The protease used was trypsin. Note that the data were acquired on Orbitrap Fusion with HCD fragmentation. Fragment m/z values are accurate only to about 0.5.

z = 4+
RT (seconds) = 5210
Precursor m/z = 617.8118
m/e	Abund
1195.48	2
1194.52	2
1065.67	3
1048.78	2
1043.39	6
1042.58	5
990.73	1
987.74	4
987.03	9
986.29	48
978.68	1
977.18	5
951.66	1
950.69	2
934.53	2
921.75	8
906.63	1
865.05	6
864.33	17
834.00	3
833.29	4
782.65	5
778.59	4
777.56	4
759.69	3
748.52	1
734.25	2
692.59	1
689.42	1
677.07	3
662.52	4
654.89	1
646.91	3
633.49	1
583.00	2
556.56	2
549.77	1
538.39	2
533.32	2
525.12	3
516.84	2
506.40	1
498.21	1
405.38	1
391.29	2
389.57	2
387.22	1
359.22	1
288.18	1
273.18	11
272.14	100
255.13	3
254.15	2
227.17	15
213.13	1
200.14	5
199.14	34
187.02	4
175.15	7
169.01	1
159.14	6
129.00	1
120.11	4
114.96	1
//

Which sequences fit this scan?
LLEDIRSFEGMEPAAFFKDPR 99%

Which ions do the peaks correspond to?
272.14 is y2 | 199.14 is a2 | 227.17 is b2 | 175.15 is y1 | 865.05 is y15^2 | 120.11 is Imm-F | 662.52 is y5 | 255.13 is y2-17